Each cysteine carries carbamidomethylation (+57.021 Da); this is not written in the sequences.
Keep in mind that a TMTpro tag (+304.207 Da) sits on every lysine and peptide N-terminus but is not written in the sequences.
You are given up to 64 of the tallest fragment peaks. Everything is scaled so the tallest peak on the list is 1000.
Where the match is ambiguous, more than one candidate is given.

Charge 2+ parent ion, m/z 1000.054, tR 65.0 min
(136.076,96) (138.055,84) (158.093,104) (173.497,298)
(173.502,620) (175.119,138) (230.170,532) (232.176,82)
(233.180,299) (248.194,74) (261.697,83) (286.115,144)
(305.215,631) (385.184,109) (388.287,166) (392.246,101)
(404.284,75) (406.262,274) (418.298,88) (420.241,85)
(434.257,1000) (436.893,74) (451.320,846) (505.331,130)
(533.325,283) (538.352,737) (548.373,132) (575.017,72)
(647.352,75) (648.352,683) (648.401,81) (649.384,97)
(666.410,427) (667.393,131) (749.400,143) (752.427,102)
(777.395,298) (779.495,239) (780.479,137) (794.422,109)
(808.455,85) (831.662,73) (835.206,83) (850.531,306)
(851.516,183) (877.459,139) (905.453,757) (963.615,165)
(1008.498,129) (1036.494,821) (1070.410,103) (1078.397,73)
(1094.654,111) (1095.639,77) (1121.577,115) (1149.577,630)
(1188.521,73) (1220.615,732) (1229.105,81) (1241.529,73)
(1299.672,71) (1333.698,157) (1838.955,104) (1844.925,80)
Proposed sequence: EVDEQMLAIQSK (confidence 99%)
Mods: only the fixed ones; Chemical formula: C74[13C]14H149N17[15N]4O28S; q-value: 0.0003; Neutral mass: 1998.093 Da; Residues whose order the peaks leave open: none
Assignments: {"451.32": "y1 +K", "538.35": "y2 +S", "666.41": "y3 +Q", "779.50": "y4 +I", "850.53": "y5 +A", "963.62": "y6 +L", "1094.65": "y7 +M", "434.26": "b1 +E", "533.33": "b2 +V", "648.35": "b3 +D", "777.40": "b4 +E", "905.45": "b5 +Q", "1036.49": "b6 +M", "1149.58": "b7 +L", "1220.62": "b8 +A", "1333.70": "b9 +I", "648.40": "y3-H2O", "649.38": "y3-NH3", "406.26": "a1", "505.33": "a2", "749.40": "a4", "877.46": "a5", "1008.50": "a6", "1121.58": "a7", "305.22": "cleaved tag"}

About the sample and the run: The sample is from Rattus norvegicus. Sample conditions: material: whole brain. The protease used was trypsin. Acquisition details: instrument Orbitrap Fusion, fragmentation HCD.